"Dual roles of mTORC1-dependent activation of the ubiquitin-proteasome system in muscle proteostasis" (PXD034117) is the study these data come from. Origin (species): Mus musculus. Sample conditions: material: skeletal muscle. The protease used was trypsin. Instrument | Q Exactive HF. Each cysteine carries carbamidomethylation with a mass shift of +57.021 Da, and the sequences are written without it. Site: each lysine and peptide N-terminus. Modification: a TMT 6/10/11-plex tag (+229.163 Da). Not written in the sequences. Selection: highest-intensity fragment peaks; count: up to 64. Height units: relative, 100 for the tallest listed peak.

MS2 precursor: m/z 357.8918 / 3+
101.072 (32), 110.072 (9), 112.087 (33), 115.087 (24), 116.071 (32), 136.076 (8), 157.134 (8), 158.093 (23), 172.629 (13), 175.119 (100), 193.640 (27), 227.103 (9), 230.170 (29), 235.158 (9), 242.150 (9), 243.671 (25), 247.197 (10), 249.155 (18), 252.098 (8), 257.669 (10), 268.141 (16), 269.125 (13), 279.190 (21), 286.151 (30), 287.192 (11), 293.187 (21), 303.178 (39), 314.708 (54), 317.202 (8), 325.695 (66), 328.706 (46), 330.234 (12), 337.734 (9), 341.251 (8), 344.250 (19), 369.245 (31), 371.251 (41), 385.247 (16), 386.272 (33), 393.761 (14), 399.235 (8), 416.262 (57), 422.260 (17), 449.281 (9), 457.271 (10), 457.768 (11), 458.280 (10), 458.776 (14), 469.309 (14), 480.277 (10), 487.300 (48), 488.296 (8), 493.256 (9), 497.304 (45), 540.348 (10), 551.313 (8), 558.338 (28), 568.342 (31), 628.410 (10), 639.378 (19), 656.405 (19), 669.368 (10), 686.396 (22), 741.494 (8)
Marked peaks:
101.07 imm(Q)
112.09 imm(R-NH3)
158.09 y1-NH3
175.12 y1
193.64 b1 2+
230.17 intact tag
242.15 int LQ
249.16 b2-NH3 2+
257.67 b2 2+
286.15 y2-NH3
293.19 b3 2+
303.18 y2
328.71 b4 2+
385.25 b5 2+
386.27 b1
399.24 y3-NH3
416.26 y3
449.28 b6 2+
487.30 y4
497.30 b2-NH3
558.34 y5
568.34 b3-NH3
628.41 a4
639.38 b4-NH3
656.41 b4
669.37 y6-NH3
686.40 y6
Top candidate: RQAALQR (confidence 0.99)
Mass error: +2.2 ppm | Stretches of unproven order: none